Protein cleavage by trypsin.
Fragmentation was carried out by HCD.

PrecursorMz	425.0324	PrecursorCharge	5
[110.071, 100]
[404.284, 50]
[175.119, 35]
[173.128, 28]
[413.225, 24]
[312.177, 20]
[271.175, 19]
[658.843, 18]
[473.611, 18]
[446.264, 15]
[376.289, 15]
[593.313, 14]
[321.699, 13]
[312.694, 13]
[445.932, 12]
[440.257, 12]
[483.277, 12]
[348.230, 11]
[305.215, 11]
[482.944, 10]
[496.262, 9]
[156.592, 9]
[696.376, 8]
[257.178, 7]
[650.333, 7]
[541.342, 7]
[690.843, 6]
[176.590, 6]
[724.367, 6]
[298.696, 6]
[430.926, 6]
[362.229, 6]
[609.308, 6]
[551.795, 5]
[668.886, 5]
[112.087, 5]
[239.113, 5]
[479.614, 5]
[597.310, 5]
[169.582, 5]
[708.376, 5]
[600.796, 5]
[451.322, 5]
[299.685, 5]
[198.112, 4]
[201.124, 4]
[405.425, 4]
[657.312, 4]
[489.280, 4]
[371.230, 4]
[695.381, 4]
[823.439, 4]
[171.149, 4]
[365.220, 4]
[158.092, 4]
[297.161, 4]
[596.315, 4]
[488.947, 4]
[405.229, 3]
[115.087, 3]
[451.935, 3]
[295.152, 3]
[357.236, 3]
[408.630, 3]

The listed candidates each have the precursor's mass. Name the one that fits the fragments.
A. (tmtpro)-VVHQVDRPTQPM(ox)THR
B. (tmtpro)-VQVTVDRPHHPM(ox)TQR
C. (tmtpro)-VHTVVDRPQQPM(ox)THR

The answer is C, (tmtpro)-VHTVVDRPQQPM(ox)THR.

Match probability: 99%
Peak assignments:
* 110.071 = Imm-H
* 112.087 = Imm-R-NH3
* 156.592 = y2^2+
* 158.092 = y1-NH3
* 173.128 = int(TV-CO)
* 175.119 = y1
* 198.112 = y3-H2O^2+
* 201.124 = int(TV)
* 239.113 = int(HT)
* 271.175 = b2^2+
* 295.152 = y2-NH3
* 305.215 = intact tag
* 312.177 = y2
* 312.694 = b3-H2O^2+
* 321.699 = b3^2+
* 362.229 = b4-H2O^2+
* 371.230 = b4^2+
* 376.289 = a1
* 404.284 = b1
* 413.225 = y3
* 446.264 = b9^3+
* 488.947 = b10^3+
* 489.280 = b10^3+ isotope
* 496.262 = y4-CH4SO
* 541.342 = b2
* 593.313 = y5-CH4SO
* 657.312 = y5
* 658.843 = y11-CH4SO^2+
* 668.886 = b9^2+
* 690.843 = y11^2+